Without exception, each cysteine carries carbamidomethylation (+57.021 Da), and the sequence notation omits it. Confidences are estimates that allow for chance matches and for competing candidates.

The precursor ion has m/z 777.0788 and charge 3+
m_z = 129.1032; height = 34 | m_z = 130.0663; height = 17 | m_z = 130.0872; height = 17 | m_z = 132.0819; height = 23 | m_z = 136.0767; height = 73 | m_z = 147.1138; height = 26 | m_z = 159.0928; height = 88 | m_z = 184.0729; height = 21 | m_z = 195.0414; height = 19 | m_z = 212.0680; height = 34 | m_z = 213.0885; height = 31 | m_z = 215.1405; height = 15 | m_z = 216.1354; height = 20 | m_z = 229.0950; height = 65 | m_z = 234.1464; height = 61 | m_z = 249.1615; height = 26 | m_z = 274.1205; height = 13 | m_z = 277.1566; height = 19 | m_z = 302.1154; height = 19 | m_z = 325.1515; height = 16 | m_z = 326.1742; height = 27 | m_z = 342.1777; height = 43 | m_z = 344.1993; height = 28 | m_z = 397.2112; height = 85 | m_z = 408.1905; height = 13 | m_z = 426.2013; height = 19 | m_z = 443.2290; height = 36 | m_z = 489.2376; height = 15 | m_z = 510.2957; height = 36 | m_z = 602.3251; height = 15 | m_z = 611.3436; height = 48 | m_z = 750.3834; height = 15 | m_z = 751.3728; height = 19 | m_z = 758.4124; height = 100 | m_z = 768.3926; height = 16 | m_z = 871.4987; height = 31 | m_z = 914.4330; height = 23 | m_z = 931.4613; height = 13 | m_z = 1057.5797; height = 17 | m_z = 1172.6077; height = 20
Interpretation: NNLTPDIYLIDWIFTLYSK [99%]
Modifications: none | Molecular formula: C112H165N23O31 | Calculated mass: 2328.2042 Da | Backbone bonds with an ion: 14 of 18 | From protein: TBC1 domain family member 14 (TBC1D14, Q9P2M4) | Residues: 575-593 | Protein's organism: Homo sapiens | Observed mass: 2328.215 Da
Identified fragments:
* 147.11 = y1
* 234.15 = y2
* 397.21 = y3
* 510.30 = y4
* 611.34 = y5
* 758.41 = y6
* 871.50 = y7
* 1057.58 = y8
* 1172.61 = y9
* 229.10 = b2
* 342.18 = b3
* 443.23 = b4
* 768.39 = b7
* 931.46 = b8
* 129.10 = y1-H2O
* 130.09 = y1-NH3
* 216.14 = y2-H2O
* 212.07 = b2-NH3
* 325.15 = b3-NH3
* 426.20 = b4-NH3
* 750.38 = b7-H2O
* 751.37 = b7-NH3
* 914.43 = b8-NH3
* 213.09 = internal PD
* 215.14 = internal LT
* 249.16 = internal IY-CO
* 274.12 = internal DW-CO
* 277.16 = internal IY
* 302.12 = internal DW
* 326.17 = internal PDI
* 489.24 = internal PDIY
* 602.33 = internal PDIYL
* 136.08 = Imm-Y
* 159.09 = Imm-W

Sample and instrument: Sampled organism(s): Homo sapiens. The peptides result from digestion with trypsin. Precursors were fragmented using HCD.